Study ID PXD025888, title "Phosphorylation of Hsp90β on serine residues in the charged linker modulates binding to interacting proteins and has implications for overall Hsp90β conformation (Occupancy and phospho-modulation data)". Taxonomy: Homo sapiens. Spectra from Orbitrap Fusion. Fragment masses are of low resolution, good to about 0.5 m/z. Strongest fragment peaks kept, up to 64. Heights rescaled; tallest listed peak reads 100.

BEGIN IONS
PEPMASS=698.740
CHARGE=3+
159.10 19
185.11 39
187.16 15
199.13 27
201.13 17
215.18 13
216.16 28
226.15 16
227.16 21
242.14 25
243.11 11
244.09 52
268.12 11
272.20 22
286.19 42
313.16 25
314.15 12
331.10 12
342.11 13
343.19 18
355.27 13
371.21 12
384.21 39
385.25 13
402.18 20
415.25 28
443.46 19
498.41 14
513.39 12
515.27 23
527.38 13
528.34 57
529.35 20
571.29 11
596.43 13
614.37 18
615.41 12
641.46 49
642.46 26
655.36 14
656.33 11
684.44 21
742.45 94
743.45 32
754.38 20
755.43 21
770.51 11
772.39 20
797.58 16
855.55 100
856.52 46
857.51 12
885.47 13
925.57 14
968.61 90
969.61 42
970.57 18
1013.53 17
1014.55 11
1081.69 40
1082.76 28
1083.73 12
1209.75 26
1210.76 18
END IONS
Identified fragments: 855.55 is y7, 742.45 is y6, 968.61 is y8, 528.34 is y4, 244.09 is b2, 641.46 is y5, 856.52 is y7+i, 969.61 is y8+i, 286.19 is y2, 1081.69 is y9, 185.11 is y1, 384.21 is b4-H2O, 743.45 is y6+i, 415.25 is y3, 216.16 is a2, 1082.76 is y9+i, 642.46 is y5+i, 1209.75 is y10, 313.16 is b3-H2O, 515.27 is b5, 529.35 is y4+i, 772.39 is b8, 754.38 is b8-H2O, 402.18 is b4, 443.46 is b9^2, 1210.76 is y10+i, 614.37 is b6, 1013.53 is b10, 226.15 is b2-H2O, 498.41 is b10-H2O^2, 885.47 is b9, 385.25 is b4-H2O+i, 331.10 is b3, 1014.55 is b10+i
First choice: NESAIVSAIQILLTLLETR(+10.01) - 99%
Formula: C86[13C]6H162N20[15N]4O30; Calculated monoisotopic mass: 2093.1971 Da; Intensity explained: 71%; Bonds covered: 16 of 18; Source protein: Serine/threonine-protein phosphatase 6 regulatory subunit 3 (PPP6R3, Q5H9R7); Protein positions: 261-279